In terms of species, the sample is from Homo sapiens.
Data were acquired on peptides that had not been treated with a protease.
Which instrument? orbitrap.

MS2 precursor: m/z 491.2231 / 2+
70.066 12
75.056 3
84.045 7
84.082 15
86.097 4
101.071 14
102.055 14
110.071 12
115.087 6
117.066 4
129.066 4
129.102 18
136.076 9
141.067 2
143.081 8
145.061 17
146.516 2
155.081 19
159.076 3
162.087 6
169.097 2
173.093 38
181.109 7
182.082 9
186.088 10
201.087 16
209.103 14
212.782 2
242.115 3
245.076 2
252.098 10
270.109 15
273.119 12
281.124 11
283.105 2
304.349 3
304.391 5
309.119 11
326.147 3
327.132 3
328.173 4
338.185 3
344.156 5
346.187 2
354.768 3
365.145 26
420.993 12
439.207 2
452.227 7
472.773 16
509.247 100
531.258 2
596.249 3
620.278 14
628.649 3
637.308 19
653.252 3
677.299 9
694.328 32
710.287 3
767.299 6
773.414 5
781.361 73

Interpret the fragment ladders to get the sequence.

The precursor appears at m/z 491.2231 with charge 2+; its neutral mass is 980.432 Da.

y series, read from the C-terminus, beginning at water plus a proton (19.018):
y1 182.082: +163.064 = Y
y2 338.185: +156.103 = R
y3 452.227: +114.042 = N
y4 509.247: +57.020 = G
y5 637.308: +128.061 = Q
y6 694.328: +57.020 = G
y7 781.361: +87.033 = S
MH+ - last y ion: 200.08 = a gap that fits A + E, or C + P (order open)

Putting the steps together: [200.08 Da]SGQGNRY. This is not a full sequence.

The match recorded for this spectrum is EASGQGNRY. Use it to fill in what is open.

Gap 200.08 -> EA (200.080)
The whole peptide comes to 980.431 Da, against 980.432 measured.

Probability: 0.99
Peaks accounted for: 182.082 y1+, 338.185 y2+, 452.227 y3+, 509.247 y4+, 637.308 y5+, 694.328 y6+, 781.361 y7+, 201.087 b2+, 620.278 y5-NH3+, 677.299 y6-NH3+, 270.109 b3-H2O+, 327.132 b4-H2O+, 102.055 a1+, 173.093 a2+, 117.066 internal-SG-CO, 141.067 internal-AS-H2O, 145.061 internal-SG, 159.076 internal-AS, 186.088 internal-GQ, 273.119 internal-SGQ, 328.173 internal-GNR, 344.156 internal-ASGQ, 84.045 Imm-E-H2O, 101.071 Imm-Q, 136.076 Imm-Y